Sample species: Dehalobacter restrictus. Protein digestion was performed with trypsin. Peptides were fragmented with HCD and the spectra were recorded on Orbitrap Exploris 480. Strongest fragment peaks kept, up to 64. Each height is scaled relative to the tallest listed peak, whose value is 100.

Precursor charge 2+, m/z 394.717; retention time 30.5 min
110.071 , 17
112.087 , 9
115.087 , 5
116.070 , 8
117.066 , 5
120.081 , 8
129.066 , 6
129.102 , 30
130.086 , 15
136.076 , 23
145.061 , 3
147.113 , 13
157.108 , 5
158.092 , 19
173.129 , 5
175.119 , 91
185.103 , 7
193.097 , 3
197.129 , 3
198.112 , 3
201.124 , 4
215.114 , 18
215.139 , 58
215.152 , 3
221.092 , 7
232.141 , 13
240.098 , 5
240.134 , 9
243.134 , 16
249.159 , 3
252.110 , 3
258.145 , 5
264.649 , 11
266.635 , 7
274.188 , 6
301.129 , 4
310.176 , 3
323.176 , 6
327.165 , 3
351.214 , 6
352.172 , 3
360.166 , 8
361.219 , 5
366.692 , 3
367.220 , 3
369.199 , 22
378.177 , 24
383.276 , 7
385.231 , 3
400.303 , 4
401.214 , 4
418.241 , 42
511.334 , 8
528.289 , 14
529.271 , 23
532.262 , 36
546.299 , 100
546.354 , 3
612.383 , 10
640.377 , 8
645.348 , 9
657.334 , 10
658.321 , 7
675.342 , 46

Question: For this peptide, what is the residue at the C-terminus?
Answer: R, that is, arginine.

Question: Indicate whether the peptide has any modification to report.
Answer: Modifications to report: none.

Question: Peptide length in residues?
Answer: Residue count: 7.

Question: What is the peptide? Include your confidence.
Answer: {"LEQGSVR": 0.99}

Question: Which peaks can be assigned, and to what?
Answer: {"546.299": "y5", "175.119": "y1", "215.139": "a2", "675.342": "y6", "418.241": "y4", "529.271": "y5-NH3", "158.092": "y1-NH3", "243.134": "b2", "528.289": "y5-H2O", "264.649": "y5-H2O^2+", "657.334": "y6-H2O", "112.087": "imm. R-NH3", "658.321": "y6-NH3", "274.188": "y2", "157.108": "y1-H2O", "117.066": "internal GS-CO", "361.219": "y3", "401.214": "y4-NH3", "145.061": "internal GS"}